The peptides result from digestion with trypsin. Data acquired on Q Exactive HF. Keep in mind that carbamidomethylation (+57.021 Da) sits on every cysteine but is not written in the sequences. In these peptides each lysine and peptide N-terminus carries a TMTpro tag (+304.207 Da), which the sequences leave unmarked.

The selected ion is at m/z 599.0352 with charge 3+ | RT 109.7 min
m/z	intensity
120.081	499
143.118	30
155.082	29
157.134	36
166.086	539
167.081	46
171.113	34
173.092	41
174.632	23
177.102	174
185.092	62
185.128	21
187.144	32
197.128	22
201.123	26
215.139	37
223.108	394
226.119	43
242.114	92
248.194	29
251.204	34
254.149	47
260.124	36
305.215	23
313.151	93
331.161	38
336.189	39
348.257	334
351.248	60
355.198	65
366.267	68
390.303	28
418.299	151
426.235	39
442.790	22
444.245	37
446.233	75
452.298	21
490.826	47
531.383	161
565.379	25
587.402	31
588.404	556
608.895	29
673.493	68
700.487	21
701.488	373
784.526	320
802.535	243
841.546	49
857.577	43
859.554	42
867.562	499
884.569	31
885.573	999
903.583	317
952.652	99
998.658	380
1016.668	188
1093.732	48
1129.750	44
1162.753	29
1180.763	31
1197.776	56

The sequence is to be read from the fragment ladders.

Precursor neutral mass is 1794.084 Da (m/z 599.0352, charge state 3+).

y series from the C-terminal end, starting value H2O + H+ (19.018):
y1 166.086: +147.068 = F
y2 223.108: +57.022 = G
y3 336.189: +113.081 = L/I
Delta mass, final y ion to intact peptide (MH+): 1458.90 = residues left unassigned

Start at 1.007 (a proton) and follow the b series from the N-terminus:
b1 418.299: +417.292 = L/I with the terminal +304.21
b2 531.383: +113.084 = L/I
b3 588.404: +57.021 = G
b4 701.488: +113.084 = L/I
b5 802.535: +101.047 = T
b6 903.583: +101.048 = T
b7 1016.668: +113.085 = L/I
b8 1129.750: +113.082 = L/I

Between the cleavages of b 1129.750 and y 336.189, by the precursor mass: 330.16 = residues left unassigned

Reading, N- to C-terminus: LLGLTTLL<330.16>LGF (unresolved stretches are given as masses). L stands for leucine or isoleucine, which have the same mass.

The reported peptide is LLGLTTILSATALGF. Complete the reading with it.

330.16: SATA, 330.154 by calculation
Total: 1794.083 Da calculated, 1794.084 Da from the precursor.

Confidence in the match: high
Fragment matches:
ion	m/z
b6-H2O	885.573
b3	588.404
y1	166.086
imm. F	120.081
y2	223.108
b7-H2O	998.658
b4	701.488
b5-H2O	784.526
b6	903.583
b5	802.535
b7	1016.668
b2	531.383
b1	418.299
SAT-H2O internal	242.114
a4	673.493
b8	1129.750
AT internal	173.092
y3	336.189
SATA internal	331.161
LT internal	215.139
SAT internal	260.124
AL-CO internal	157.134
LG internal	171.113
LT-CO internal	187.144
LG-CO internal	143.118
AT-H2O internal	155.082
a1	390.303
LS internal	201.123
intact tag	305.215
LT-H2O internal	197.128
AL internal	185.128